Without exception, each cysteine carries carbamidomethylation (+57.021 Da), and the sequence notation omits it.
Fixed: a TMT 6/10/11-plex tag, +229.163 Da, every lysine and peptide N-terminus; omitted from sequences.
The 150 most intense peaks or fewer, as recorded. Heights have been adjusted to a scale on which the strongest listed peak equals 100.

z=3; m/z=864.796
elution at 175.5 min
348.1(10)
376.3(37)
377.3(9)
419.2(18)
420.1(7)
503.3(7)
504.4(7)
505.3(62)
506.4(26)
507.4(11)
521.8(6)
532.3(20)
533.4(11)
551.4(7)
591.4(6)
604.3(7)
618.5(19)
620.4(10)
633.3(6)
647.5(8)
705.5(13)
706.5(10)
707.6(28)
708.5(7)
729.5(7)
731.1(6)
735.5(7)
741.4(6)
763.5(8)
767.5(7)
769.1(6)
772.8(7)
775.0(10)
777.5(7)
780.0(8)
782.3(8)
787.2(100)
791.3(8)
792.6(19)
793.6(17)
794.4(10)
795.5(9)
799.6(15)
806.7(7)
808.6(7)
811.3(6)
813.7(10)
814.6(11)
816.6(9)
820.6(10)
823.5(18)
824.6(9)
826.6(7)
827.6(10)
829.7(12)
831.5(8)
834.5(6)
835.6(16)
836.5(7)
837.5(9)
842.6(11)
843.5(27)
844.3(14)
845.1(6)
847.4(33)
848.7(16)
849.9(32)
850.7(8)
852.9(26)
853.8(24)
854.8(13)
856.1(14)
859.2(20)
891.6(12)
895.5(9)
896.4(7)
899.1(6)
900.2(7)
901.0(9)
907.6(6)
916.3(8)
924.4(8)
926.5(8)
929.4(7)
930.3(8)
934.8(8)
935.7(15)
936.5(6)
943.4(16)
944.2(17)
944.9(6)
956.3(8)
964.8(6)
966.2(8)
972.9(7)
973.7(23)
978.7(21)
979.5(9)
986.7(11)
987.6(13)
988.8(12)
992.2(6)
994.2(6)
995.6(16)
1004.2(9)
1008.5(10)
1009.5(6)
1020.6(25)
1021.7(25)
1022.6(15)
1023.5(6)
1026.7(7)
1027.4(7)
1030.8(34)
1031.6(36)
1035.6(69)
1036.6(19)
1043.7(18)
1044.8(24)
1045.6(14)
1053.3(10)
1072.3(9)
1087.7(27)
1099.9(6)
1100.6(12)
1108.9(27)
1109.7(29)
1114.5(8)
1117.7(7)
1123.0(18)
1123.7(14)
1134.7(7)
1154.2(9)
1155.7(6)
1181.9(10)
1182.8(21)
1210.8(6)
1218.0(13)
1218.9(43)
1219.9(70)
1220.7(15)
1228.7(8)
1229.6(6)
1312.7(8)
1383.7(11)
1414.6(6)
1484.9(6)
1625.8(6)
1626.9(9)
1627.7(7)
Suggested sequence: GYTSWAIGLSVADLAESIMK plus a sodium ion in place of a proton (+21.982 Da), site not determined (40%)
Precursor neutral mass: 2591.366 Da
Peak labels:
y1: 376.3
y1 isotope: 377.3
b3: 551.4
y3: 620.4
y4: 707.6
y4 isotope: 708.5
b13^2+: 787.2
b14^2+: 843.5
y14^2+: 849.9
precursor-H2O^3+: 859.2
b6: 895.5
y6: 907.6
b7: 1008.5
b7 isotope: 1009.5
y7: 1020.6
y17^2+: 1021.7
b18^2+: 1043.7
y18^2+: 1072.3
y9: 1228.7
y9 isotope: 1229.6

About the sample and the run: The sample was obtained from Mus musculus. Conditions of this sample: strain: RAW 264.7; material: macrophage cells; extract: streptavidin enrichment of probe-crosslinked proteins. Proteins were proteolysed with trypsin. Fragmentation: CID. The fragment scans are low resolution (about ±0.5 m/z).